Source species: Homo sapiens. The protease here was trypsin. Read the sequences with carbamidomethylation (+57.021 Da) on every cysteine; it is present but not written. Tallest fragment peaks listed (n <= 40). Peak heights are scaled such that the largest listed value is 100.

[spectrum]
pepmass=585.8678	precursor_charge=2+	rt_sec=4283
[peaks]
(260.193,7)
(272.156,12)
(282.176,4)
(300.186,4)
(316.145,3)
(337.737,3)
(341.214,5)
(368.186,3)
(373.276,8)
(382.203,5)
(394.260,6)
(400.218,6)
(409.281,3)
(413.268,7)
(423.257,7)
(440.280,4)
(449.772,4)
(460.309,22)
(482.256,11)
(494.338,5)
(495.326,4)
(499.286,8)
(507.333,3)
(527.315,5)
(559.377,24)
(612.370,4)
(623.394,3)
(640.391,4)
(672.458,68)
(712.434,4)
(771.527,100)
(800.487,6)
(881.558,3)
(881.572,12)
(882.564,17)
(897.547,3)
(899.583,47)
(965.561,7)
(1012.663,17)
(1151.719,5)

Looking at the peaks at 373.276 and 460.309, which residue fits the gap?
Measured gap 87.033 versus residue mass 87.032: a match to serine (S).

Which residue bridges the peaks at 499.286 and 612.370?
Gap of 113.084 observed, consistent with residue mass 113.084 for leucine or isoleucine (L/I).

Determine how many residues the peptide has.
Peptide length = 11 residues.

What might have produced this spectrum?
SALQVLVSILK (99%)

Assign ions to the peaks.
260.193 y2, 272.156 b3, 341.214 int LQV, 373.276 y3, 382.203 b4-H2O, 400.218 b4, 440.280 int QVLV, 460.309 y4, 482.256 b5-NH3, 499.286 b5, 559.377 y5, 612.370 b6, 672.458 y6, 771.527 y7, 881.572 y8-H2O, 882.564 y8-NH3, 899.583 y8, 1012.663 y9

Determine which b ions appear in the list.
b3, b4, b5 and b6.

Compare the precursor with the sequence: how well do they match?
The mass error is -14.8 ppm, as the calculated m/z is 585.8765.

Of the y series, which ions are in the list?
y2, y3, y4, y5, y6, y7, y8 and y9.